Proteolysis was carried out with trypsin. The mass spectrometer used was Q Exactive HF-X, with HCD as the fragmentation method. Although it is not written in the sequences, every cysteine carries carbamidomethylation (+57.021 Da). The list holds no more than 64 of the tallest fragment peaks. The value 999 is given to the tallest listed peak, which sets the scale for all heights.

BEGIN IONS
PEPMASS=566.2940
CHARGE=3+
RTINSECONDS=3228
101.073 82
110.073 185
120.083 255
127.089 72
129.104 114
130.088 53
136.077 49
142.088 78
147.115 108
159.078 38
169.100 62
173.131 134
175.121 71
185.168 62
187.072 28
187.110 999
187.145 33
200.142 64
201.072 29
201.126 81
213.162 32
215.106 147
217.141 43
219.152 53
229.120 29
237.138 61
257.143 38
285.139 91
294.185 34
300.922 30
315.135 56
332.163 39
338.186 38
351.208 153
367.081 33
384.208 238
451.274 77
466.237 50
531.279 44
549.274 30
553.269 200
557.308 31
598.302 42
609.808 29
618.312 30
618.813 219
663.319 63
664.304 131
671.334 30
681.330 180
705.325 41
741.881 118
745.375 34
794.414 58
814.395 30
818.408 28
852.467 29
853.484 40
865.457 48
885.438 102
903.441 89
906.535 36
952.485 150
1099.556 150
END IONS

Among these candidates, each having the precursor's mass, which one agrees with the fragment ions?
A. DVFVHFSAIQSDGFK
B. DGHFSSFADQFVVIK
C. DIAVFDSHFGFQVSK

DVFVHFSAIQSDGFK, option A. Matches (b and y ions) = 16 for A, 1 for B and 2 for C.

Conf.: 0.99
Peak assignments: y1 (147.115); y2 (294.185); y3 (351.208); y4 (466.237); y5 (553.269); y6 (681.330); y7 (794.414); y8 (865.457); y9 (952.485); y10 (1099.556); y11(2+) (618.813); y13(2+) (741.881); b2 (215.106); b5 (598.302); b6 (745.375); b8 (903.441); y1-H2O (129.104); y1-NH3 (130.088); y6-H2O (663.319); y6-NH3 (664.304); y6-H2O(2+) (332.163); y11-H2O(2+) (609.808); b7-H2O (814.395); b8-H2O (885.438); a2 (187.110); internal SA (159.078); internal VH (237.138); internal HF-CO (257.143); internal HF (285.139); internal FVH (384.208); internal FVHF (531.279); imm. Q (101.073); imm. H (110.073); imm. F (120.083)